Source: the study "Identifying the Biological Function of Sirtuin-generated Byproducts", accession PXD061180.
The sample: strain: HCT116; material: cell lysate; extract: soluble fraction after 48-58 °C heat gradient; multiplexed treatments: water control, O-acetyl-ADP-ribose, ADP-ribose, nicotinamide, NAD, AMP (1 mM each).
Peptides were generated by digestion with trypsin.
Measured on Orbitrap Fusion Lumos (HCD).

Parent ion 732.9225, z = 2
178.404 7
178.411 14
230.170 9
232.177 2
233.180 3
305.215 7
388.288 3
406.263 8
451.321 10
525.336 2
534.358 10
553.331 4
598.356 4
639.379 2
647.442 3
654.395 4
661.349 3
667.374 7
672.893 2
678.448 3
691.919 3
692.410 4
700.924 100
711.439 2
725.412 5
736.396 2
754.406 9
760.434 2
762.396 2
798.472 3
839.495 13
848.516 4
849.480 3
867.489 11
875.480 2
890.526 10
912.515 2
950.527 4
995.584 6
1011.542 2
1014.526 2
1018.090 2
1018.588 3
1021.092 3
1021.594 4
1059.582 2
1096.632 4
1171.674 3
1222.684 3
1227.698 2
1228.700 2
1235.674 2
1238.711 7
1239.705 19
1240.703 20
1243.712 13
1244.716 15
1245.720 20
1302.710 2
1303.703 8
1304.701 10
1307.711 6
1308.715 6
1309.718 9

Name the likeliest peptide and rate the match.
(+304.21)-TFNSIM(+15.99)K(+304.21)
Estimated confidence: very high, 99%

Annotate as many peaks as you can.
451.321,y1
598.356,y2
711.439,y3
798.472,y4
912.515,y5
1059.582,y6
406.263,b1
553.331,b2
667.374,b3
754.406,b4
867.489,b5
1014.526,b6
534.358,y2-CH4SO
647.442,y3-CH4SO
848.516,y5-CH4SO
995.584,y6-CH4SO
736.396,b4-H2O
849.480,b5-H2O
950.527,b6-CH4SO
525.336,a2
639.379,a3
839.495,a5
700.924,parent-CH4SO 2+
305.215,whole tag

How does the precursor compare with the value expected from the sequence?
+0.1 ppm, based on a calculated m/z of 732.9224.

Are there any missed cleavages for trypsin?
Count: 0.

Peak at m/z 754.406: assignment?
Identity of m/z 754.406: b4 - the first 4 residues (TFNS), charge 1+.